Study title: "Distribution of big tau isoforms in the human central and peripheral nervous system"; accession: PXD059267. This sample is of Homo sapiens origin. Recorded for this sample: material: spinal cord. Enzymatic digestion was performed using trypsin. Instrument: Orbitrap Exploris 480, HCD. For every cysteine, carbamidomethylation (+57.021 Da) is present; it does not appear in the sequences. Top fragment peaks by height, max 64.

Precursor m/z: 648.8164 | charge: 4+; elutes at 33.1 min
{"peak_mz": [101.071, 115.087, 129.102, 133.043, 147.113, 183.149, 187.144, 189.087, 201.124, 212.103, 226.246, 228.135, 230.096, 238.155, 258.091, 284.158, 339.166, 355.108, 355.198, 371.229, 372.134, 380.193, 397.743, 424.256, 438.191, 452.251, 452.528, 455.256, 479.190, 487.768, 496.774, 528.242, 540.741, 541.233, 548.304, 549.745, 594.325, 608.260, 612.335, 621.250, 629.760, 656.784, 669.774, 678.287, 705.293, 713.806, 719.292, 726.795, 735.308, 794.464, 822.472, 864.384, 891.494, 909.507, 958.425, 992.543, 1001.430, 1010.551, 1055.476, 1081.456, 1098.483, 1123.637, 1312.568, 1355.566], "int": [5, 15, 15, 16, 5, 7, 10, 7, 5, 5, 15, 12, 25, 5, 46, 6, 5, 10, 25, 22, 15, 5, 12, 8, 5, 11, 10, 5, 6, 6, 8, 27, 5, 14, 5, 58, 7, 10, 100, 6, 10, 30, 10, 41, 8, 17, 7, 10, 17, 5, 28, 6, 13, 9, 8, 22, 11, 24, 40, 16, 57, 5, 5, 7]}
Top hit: KLEPSGPISTINPCPPCK(carb)ECHK
Confidence: very likely
Runners-up: none close
Modifications: carbamylation on K18
Molecular formula: C109H178N32O35S3
Theoretical neutral mass: 2591.2294 Da
Explained intensity: 71%
Cleavages seen: 12 of 21
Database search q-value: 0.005
Observed mass: 2591.236 Da
Order not shown by the fragments: K1-E3, P4-G6, P16-H21
Annotation: 147.11 [y1 +K], 1001.43 [y7], 1098.48 [y8 +P], 549.75 [y8^2+], 629.76 [y9^2+ +C], 1355.57 [y10 +P], 678.29 [y10^2+], 452.53 [y10^3+], 735.31 [y11^2+ +N], 371.23 [b3 +KLE], 612.34 [b6 +PSG], 355.20 [b7^2+ +P], 822.47 [b8 +I], 909.51 [b9 +S], 455.26 [b9^2+], 1010.55 [b10 +T], 1123.64 [b11 +I], 129.10 [y1-H2O], 1081.46 [y8-NH3], 540.74 [y8-H2O^2+], 541.23 [y8-NH3^2+], 621.25 [y9-NH3^2+], 669.77 [y10-NH3^2+], 726.80 [y11-NH3^2+], 594.33 [b6-H2O], 891.49 [b9-H2O], 992.54 [b10-H2O], 496.77 [b10-H2O^2+], 189.09 [ST internal], 201.12 [IS internal], 212.10 [NP internal], 228.14 [IN internal], 230.10 [PC-CO internal], 258.09 [PC internal], 339.17 [PSGP internal], 372.13 [NPC internal], 452.25 [PSGPI internal], 133.04 [immonium C(cam)]